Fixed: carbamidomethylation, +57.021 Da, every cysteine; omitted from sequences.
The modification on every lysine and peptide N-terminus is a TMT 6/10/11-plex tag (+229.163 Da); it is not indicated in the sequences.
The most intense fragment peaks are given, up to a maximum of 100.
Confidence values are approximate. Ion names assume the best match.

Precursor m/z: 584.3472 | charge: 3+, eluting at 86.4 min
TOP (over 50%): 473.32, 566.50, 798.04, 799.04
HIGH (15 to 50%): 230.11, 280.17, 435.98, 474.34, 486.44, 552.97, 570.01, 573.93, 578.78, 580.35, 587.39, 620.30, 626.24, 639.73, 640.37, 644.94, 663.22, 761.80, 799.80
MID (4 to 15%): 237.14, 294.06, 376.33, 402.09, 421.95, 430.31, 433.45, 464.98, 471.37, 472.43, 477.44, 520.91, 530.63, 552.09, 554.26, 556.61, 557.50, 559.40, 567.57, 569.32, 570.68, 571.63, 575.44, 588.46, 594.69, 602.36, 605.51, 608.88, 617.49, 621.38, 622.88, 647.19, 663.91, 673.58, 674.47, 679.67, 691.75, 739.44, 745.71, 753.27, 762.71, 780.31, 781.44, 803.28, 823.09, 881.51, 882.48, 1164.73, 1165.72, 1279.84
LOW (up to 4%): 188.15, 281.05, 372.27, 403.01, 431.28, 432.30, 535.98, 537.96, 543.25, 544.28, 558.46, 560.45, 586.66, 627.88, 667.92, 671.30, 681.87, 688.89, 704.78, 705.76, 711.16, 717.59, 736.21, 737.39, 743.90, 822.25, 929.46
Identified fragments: 376.33 -> y1, 473.32 -> y2, 620.30 -> y3, 780.31 -> y4, 881.51 -> y5, 1164.73 -> y7, 587.39 -> b1, 435.98 -> b3 2+, 486.44 -> b4 2+, 566.50 -> b5 2+, 639.73 -> b6 2+, 573.93 -> y7-H2O 2+, 559.40 -> a1, 588.46 -> b1 isotope, 621.38 -> y3 isotope
Leading candidate: KPWTCFPK - 0.99
PTMs: only the fixed ones; Calculated mass: 1750.0209 Da; Explained intensity: 27%; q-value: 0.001; Source protein: Cingulin-like protein 1 (CGNL1, Q0VF96); Protein positions: 187-194; Species: Homo sapiens; Observed mass: 1750.020 Da; Order taken from the database: P2-W3

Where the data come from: The sample was obtained from Homo sapiens. Enzyme: trypsin. Instrument and fragmentation method: Orbitrap Fusion, CID. The fragment scans are low resolution (about ±0.5 m/z).